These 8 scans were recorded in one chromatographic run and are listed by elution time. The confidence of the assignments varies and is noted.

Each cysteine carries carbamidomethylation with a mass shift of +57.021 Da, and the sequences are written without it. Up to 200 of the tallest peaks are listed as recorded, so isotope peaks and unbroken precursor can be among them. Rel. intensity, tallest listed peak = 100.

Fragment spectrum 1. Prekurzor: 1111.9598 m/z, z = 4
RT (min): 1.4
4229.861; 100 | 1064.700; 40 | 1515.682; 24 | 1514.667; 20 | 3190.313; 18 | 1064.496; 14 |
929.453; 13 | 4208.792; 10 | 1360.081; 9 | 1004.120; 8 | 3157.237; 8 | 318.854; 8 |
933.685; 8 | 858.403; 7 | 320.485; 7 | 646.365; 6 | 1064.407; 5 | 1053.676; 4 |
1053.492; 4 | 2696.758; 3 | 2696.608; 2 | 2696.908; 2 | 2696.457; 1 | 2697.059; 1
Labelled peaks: nothing assigned
Candidate: no confident match

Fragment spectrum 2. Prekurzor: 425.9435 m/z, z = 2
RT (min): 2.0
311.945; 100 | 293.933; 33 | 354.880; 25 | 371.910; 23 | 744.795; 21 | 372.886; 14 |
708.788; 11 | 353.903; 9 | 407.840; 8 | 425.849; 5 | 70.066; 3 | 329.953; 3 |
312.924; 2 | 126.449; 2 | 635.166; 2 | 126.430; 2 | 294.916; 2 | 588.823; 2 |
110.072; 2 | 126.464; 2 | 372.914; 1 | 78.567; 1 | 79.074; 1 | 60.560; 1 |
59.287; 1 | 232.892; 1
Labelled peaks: nothing assigned
Candidate: no peptide assigned

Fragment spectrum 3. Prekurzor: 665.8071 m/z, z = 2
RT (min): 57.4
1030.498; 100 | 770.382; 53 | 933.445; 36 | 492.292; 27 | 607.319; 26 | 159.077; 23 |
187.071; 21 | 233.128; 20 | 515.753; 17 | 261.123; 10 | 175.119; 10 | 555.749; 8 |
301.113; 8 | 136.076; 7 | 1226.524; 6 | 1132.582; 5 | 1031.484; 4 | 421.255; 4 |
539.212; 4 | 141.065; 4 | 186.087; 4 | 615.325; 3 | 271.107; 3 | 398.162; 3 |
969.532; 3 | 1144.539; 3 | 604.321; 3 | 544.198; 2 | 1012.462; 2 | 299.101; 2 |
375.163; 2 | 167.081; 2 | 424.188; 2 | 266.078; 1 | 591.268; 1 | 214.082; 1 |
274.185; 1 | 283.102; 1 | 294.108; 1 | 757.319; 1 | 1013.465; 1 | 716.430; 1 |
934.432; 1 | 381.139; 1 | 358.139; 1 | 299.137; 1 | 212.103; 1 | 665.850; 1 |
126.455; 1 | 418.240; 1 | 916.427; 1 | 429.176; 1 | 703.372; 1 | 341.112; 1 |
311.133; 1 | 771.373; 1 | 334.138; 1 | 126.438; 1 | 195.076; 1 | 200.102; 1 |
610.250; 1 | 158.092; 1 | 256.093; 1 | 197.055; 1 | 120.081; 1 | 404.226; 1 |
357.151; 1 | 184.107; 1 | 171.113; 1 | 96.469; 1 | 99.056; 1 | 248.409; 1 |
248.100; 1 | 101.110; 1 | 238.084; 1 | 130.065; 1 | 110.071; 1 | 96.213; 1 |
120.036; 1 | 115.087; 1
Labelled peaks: nothing assigned
Candidate: not identified

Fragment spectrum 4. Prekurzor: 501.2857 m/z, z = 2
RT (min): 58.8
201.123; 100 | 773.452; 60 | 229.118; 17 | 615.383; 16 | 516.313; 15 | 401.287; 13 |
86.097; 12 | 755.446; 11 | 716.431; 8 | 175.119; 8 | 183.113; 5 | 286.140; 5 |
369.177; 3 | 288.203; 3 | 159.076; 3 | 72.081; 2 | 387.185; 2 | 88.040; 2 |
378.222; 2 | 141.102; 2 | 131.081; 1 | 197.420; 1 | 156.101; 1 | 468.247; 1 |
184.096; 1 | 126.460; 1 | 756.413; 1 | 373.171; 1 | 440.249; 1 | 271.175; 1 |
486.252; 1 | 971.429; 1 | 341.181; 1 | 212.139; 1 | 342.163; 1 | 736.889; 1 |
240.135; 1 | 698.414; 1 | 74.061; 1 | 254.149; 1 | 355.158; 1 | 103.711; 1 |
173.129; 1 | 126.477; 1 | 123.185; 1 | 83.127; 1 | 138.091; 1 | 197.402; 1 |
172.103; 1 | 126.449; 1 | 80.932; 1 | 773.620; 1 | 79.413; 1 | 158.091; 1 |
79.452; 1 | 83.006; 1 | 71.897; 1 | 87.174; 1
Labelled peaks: 72.081 (V immonium), 86.097 (L/I immonium), 88.040 (D immonium), 158.091 (y1-NH3), 173.129 (a2), 175.119 (y1), 183.113 (b2-H2O), 201.123 (b2), 229.118 (internal-DI), 271.175 (y2-NH3), 288.203 (y2), 369.177 (b4-H2O), 387.185 (b4), 615.383 (y5)
Candidate: SIEGIVDIR, 0.60

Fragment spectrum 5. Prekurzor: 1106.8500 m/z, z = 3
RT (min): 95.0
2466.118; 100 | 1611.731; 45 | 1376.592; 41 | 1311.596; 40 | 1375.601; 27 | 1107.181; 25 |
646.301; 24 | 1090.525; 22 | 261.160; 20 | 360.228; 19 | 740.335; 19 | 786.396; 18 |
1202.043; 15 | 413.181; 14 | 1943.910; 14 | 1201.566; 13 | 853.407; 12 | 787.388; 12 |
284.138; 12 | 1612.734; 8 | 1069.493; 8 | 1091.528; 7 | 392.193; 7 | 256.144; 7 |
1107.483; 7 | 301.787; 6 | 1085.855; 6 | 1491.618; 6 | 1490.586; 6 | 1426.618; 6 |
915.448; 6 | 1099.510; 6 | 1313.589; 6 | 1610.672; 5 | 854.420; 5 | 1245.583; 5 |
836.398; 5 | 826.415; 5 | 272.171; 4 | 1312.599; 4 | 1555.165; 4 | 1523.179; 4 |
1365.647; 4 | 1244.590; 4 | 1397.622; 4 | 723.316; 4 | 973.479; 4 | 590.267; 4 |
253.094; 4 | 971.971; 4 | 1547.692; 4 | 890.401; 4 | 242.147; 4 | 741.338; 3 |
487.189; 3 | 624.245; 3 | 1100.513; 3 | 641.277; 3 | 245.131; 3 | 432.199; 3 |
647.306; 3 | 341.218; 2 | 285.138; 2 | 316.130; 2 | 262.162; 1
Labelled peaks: nothing assigned
Candidate: no confident match

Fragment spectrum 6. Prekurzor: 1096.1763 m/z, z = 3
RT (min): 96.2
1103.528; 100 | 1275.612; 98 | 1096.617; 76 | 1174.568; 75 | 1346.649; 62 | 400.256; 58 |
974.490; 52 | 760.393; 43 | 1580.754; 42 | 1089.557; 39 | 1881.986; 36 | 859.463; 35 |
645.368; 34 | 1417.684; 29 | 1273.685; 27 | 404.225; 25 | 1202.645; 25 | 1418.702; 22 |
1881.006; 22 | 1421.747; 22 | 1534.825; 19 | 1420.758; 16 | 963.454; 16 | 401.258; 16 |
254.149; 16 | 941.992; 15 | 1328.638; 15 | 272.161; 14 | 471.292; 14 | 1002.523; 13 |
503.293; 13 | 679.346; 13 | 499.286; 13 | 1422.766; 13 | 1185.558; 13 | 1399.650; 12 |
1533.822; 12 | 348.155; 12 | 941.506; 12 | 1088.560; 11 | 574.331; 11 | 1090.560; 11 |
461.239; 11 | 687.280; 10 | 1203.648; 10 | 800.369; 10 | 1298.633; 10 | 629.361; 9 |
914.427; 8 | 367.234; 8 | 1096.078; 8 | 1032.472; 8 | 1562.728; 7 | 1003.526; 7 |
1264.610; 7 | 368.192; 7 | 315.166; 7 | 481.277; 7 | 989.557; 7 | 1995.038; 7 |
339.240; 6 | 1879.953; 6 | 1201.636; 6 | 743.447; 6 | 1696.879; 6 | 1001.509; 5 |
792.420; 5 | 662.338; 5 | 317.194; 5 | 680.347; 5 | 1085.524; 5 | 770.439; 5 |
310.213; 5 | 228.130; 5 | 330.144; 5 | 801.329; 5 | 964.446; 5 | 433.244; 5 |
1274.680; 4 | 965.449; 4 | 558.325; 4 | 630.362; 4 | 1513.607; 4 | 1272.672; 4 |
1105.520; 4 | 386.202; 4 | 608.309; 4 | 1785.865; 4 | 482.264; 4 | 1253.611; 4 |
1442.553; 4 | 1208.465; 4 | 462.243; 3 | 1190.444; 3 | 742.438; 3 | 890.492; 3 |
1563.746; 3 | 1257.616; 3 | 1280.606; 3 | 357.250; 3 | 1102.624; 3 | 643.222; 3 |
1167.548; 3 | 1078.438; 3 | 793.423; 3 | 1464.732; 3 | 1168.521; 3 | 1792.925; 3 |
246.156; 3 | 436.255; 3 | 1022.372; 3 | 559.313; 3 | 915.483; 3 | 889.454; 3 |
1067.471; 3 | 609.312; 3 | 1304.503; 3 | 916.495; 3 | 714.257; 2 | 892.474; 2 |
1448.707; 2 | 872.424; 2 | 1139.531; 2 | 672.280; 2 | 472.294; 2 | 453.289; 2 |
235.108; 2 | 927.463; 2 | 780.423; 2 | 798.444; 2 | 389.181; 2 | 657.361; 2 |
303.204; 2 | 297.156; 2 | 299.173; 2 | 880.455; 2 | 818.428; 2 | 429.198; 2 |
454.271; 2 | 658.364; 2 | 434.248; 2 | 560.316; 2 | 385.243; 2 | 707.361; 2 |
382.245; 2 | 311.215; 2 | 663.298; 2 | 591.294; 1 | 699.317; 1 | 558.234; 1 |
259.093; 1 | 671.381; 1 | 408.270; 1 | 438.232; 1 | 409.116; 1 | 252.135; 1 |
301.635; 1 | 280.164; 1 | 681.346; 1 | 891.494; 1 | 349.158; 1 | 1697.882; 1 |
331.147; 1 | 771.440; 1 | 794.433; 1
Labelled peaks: nothing assigned
Candidate: no peptide assigned
Some peaks fit a peptide that may have been co-isolated: VPIPSYLFALSSGDIASAPVGK [z=2] - 303.204 (y3), 310.213 (b3), 400.256 (y4), 471.292 (y5), 558.325 (y6), 629.361 (y7), 657.361 (b6), 1088.560 (y12), 1201.636 (y13), 1272.672 (y14)

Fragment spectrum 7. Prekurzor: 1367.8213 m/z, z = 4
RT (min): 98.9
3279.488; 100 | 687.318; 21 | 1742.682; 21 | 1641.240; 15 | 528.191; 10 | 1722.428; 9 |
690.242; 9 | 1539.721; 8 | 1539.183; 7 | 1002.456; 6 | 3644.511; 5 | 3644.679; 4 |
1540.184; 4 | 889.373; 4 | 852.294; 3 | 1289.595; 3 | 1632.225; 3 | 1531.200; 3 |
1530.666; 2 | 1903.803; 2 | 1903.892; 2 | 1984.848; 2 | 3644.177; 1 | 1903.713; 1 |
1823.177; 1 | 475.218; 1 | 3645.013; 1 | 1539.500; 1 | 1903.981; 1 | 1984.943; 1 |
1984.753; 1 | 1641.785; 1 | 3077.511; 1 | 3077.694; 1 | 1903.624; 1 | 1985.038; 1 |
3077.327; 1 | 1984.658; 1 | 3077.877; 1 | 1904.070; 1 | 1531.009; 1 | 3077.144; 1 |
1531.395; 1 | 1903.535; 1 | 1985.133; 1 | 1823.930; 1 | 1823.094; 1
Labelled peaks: nothing assigned
Candidate: no confident match

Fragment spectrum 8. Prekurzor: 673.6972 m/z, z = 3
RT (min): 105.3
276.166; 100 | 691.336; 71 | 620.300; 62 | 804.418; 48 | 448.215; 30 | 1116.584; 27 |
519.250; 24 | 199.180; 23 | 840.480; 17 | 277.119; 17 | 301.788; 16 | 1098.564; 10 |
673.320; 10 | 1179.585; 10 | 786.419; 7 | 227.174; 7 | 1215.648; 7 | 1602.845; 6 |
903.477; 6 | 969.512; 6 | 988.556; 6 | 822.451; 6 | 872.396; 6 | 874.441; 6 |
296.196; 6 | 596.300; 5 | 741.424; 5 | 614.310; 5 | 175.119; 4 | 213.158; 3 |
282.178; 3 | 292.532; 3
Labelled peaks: nothing assigned
Candidate: not identified

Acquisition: Source organism: Sordaria macrospora. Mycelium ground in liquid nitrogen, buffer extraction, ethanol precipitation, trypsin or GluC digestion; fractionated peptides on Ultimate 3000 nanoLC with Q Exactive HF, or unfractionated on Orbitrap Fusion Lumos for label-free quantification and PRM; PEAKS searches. Recorded for this sample: strain: R19027 (wild type); genotype: wild type; genome: PRJNA391581; material: mycelium; time: 7 days; medium: BMM liquid medium; method: trypsin digestion, pH 8. Digestion: trypsin.